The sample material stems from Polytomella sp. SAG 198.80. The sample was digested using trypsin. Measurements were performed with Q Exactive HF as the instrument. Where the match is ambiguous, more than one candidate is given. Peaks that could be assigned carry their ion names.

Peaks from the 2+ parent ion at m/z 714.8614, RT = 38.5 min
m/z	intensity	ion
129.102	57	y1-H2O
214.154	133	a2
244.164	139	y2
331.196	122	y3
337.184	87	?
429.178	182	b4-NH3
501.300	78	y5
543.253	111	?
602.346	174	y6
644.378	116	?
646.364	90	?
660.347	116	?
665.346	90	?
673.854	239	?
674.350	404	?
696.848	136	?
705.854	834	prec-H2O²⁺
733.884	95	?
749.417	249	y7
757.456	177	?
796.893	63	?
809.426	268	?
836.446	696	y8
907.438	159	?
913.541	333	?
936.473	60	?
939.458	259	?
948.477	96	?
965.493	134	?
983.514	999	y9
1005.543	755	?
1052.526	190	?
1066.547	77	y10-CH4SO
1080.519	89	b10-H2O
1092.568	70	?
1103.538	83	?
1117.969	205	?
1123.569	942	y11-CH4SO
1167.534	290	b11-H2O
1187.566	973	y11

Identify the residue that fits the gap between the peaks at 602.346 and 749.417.
Delta = 147.071; match: phenylalanine (F) (residue mass 147.068).

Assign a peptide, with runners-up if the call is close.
{"QIGM[Oxidation]FSFTGLSPK": "99%"}

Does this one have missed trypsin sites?
There are none.

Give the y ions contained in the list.
y2, y3, y5, y6, y7, y8, y9 and y11.